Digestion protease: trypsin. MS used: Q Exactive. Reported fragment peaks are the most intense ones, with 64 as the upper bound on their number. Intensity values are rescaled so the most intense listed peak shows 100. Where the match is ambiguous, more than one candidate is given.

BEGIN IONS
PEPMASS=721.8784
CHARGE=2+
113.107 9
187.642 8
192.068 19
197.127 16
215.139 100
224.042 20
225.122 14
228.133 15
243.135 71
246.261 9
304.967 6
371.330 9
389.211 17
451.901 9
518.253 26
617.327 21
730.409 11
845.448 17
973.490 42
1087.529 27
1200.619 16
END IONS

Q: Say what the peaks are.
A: [(215.139, "a2"), (225.122, "b2-18"), (228.133, "int. LN"), (243.135, "b2"), (389.211, "y4"), (518.253, "y5"), (617.327, "y6"), (730.409, "y7"), (845.448, "y8"), (973.490, "y10"), (1087.529, "y11"), (1200.619, "y12")]

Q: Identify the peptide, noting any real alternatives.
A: ELLNGADLVENGAK
P(correct): 0.99

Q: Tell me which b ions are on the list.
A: b2.

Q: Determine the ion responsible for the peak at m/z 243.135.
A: The peak at m/z 243.135 is b2: the first 2 residues (EL), charge 1+.